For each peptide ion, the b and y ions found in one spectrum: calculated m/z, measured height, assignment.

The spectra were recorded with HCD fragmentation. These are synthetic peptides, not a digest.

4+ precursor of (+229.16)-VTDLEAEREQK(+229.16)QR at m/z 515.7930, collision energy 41
175.119 41 y1
303.178 3 y2
329.239 15 b1
330.721 2 y3++
358.551 7 y6+++
394.751 11 y4++
425.244 27 y8+++
430.286 9 b2
459.272 9 y5++
505.953 39 y10+++
537.323 3 y6++
544.295 6 y11+++
545.313 100 b3
572.314 9 b8++
577.978 5 y12+++
601.844 3 y7++
629.351 29 b12+++
637.362 10 y8++
658.397 22 b4
701.884 4 y9++
758.426 8 y10++
787.440 16 b5
815.939 5 y11++
858.477 9 b6
866.463 18 y12++

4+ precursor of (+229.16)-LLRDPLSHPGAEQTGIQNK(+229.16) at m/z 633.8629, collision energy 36
309.692 6 y3++
343.254 6 b1
364.237 37 b4++
376.276 76 y1
387.903 2 b8+++
439.261 14 b10+++
462.940 12 b11+++
490.319 73 y2
505.954 31 b12+++
512.821 12 b7++
548.640 29 b13+++
570.311 8 y14+++
581.351 84 b8++
602.662 2 y15+++
618.377 100 y3
658.388 18 b10++
686.375 6 y11++
693.906 22 b11++
727.466 14 b4
731.461 14 y4
758.428 53 b12++
788.483 25 y5
798.421 4 y13++
822.457 25 b13++
872.981 16 b14++
889.530 14 y6
901.492 41 b15++
958.034 4 b16++
1024.635 10 b7
1161.694 25 b8

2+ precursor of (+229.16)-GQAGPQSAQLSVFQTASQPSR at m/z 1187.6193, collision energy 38
175.119 22 y1
262.151 3 y2
287.192 40 b1
359.204 48 y3
415.250 100 b2
486.287 66 b3
487.262 10 y4
543.309 58 b4
574.294 16 y5
640.362 4 b5
645.331 14 y6
746.379 13 y7
768.420 23 b6
855.452 17 b7
874.438 9 y8
926.489 16 b8
1021.506 18 y9
1054.548 20 b9
1120.575 8 y10
1167.632 9 b10
1207.607 18 y11
1254.664 9 b11
1320.691 11 y12
1353.732 5 b12
1448.749 8 y13
1500.801 3 b13
1519.786 6 y14
1606.818 5 y15
1628.859 1 b14
1831.930 2 y17
1888.951 2 y18

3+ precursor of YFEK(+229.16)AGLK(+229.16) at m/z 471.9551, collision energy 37
311.139 17 b2
376.276 95 y1
399.223 3 b4++
440.182 3 b3
487.842 71 y5++
489.360 36 y2
546.381 86 y3
552.363 100 y6++
617.418 52 y4
625.897 42 y7++

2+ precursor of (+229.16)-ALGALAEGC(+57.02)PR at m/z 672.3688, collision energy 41
175.119 56 y1
272.172 40 y2
301.207 100 b1
414.291 29 b2
432.202 7 y3
471.313 41 b3
489.224 76 y4
542.350 82 b4
618.266 8 y5
655.434 68 b5
689.304 15 y6
726.471 44 b6
802.388 13 y7
855.514 20 b7
873.425 10 y8
912.535 20 b8
930.446 34 y9
1043.530 34 y10
1072.566 4 b9

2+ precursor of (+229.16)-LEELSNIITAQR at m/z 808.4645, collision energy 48
175.119 76 y1
303.178 11 y2
343.254 50 b1
374.215 13 y3
472.297 55 b2
475.262 13 y4
588.346 9 y5
601.339 100 b3
701.430 5 y6
714.424 43 b4
801.456 38 b5
815.473 5 y7
902.505 4 y8
915.498 64 b6
1015.589 6 y9
1028.583 8 b7
1144.632 7 y10